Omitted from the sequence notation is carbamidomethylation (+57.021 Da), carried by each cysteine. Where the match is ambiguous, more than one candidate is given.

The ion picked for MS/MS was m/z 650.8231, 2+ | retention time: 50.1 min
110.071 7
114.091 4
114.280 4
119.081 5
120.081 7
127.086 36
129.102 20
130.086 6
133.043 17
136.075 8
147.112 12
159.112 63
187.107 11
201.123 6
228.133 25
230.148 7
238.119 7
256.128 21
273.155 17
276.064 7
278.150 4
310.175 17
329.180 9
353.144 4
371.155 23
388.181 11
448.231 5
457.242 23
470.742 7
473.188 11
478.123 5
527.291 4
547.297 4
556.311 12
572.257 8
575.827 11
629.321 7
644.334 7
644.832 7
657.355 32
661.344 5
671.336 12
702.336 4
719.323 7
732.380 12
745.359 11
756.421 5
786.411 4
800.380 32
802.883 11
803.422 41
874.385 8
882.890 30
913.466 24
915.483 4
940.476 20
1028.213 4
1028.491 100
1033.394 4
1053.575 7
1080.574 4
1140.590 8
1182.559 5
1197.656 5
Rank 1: TK[Carbamyl]DIEDVFYK
Probability: 90%
PTMs: carbamylation on K2
Precursor error: -2.3 ppm
Matched intensity: 42%
Cleavages seen: 8 of 9
Protein match: Serine/arginine-rich splicing factor 1 (SRSF1, Q07955)
Labelled peaks: imm(F) at 120.08 | y1-H2O+ at 129.10 | y1-NH3+ at 130.09 | imm(Y) at 136.08 | y1+ at 147.11 | b2-NH3+ at 256.13 | b2+ at 273.16 | y2+ at 310.18 | b3-NH3+ at 371.16 | b3+ at 388.18 | y7-H2O++ at 448.23 | y3+ at 457.24 | int. DIED at 473.19 | y4+ at 556.31 | y5+ at 671.34 | y6+ at 800.38 | y7+ at 913.47 | y8+ at 1028.49 | y9-NH3+ at 1182.56

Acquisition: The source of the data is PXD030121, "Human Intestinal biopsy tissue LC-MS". This one is from Homo sapiens. The peptides come from proteins digested with trypsin. How were the spectra acquired? On Orbitrap Exploris 480, using HCD.